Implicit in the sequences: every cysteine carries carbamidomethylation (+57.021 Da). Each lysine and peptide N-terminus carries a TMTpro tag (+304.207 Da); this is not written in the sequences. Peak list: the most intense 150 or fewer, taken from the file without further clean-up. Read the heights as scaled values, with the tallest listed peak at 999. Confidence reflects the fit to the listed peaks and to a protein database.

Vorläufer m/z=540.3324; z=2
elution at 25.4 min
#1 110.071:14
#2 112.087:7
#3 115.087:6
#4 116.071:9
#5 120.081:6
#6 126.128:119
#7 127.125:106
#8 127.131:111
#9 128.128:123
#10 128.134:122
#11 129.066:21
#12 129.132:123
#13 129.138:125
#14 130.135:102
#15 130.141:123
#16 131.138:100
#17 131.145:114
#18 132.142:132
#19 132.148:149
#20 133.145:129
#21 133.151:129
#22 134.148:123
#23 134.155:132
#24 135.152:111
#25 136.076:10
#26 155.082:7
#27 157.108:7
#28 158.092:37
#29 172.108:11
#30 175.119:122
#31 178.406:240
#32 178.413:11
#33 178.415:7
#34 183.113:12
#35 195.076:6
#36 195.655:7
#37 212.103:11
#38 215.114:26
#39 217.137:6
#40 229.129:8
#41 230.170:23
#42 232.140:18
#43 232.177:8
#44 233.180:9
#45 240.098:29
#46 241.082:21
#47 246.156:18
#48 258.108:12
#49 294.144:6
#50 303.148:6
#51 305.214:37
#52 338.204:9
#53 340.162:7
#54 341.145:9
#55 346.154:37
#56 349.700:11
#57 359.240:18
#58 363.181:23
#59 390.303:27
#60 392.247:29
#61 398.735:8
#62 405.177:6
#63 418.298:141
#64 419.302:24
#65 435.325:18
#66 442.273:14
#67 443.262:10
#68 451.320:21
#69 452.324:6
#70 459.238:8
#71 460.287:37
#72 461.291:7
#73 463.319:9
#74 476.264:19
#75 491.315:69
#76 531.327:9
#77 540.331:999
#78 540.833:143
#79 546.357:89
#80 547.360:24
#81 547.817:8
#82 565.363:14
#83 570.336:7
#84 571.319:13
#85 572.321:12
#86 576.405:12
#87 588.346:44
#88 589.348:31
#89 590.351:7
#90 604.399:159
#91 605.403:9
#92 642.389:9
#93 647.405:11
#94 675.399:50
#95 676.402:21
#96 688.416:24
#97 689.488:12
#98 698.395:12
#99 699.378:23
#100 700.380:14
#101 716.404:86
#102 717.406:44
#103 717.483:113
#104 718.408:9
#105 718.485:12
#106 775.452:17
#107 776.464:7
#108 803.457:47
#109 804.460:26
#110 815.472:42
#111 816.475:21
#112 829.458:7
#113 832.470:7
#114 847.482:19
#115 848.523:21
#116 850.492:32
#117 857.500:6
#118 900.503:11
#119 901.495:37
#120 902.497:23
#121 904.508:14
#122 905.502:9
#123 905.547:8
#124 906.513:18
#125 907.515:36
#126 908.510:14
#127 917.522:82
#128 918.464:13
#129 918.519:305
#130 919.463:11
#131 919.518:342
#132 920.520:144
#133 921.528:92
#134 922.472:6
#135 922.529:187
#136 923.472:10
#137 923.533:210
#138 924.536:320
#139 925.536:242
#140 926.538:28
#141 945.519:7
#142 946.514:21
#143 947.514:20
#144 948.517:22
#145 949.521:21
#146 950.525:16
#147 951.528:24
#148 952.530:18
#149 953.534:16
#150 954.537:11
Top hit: SVLIMGR
How sure: firm
Modified residues: only the fixed ones; Molecular formula: C41[13C]7H87N11[15N]2O12S; Theoretical neutral mass: 1078.6493 Da; Intensity explained: 51%; Backbone bonds with an ion: 6 of 6; Protein match: Glutamine--fructose-6-phosphate aminotransferase [isomerizing] 1 (GFPT1, Q06210); Location: 557-563; Protein's organism: Homo sapiens
Peak annotations:
ion	m/z
precursor^2	540.331
b3	604.399
reporter	132.148
precursor^2 13C	540.833
reporter	132.142
reporter	134.155
reporter	133.145
reporter	133.151
reporter	129.138
reporter	128.128
reporter	130.141
reporter	129.132
reporter	134.148
y1	175.119
reporter	128.134
reporter	126.128
reporter	131.145
b4	717.483
reporter	135.152
reporter	127.131
reporter	127.125
reporter	130.135
reporter	131.138
b2	491.315
y3-NH3	346.154
y1-NH3	158.092
cleaved tag	305.214
b1	392.247
y2-NH3	215.114
y6	688.416
y3	363.181
b5	848.523
y4	476.264
y2	232.140
b4 13C	718.485
a3	576.405
a4	689.488
precursor-H2O^2	531.327
b3 13C	605.403
a2	463.319
b6	905.547
y4-NH3	459.238
y1-H2O	157.108
imm. R-NH3	112.087

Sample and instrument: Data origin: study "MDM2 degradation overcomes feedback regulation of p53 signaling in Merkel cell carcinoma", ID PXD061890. The biological material was derived from Homo sapiens. Digestion of the proteins employed trypsin. Instrument used: Orbitrap Fusion Lumos. Fragmentation used: HCD.